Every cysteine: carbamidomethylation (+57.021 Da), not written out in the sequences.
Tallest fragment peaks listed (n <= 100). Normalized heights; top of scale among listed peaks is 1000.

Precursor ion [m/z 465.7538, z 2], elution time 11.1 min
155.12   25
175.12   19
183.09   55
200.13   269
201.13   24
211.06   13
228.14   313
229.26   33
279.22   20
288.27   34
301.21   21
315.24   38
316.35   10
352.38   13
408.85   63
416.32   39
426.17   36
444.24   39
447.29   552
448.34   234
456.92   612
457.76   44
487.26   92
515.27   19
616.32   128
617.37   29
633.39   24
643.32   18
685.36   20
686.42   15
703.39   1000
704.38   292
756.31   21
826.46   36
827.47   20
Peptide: NLGTEQIR, almost certain
Molecular formula: C38H67N13O14
Calculated monoisotopic mass: 929.4930 Da
Bonds covered: 5 of 7
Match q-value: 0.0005
Stretches of unproven order: G3-E5
Fragment assignments:
y_6: 703.39
parent-H2O²⁺: 456.92
b_2: 228.14
y_6 iso1: 704.38
a_2: 200.13
a_5: 487.26
y_7²⁺: 408.85
y_3: 416.32
y_2: 288.27
b_7: 756.31
y_6-H2O: 685.36
y_1: 175.12
b_5: 515.27
b_6: 643.32

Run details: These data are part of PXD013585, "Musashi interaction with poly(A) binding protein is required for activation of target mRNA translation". The biological source of the sample is Xenopus laevis. Experimental condition: material: oocytes; extract: glutathione pull-down, in-gel tryptic digest. Proteins were subjected to digestion with trypsin. Instrument | LTQ Orbitrap Velos. Fragment tolerance: 0.5 m/z.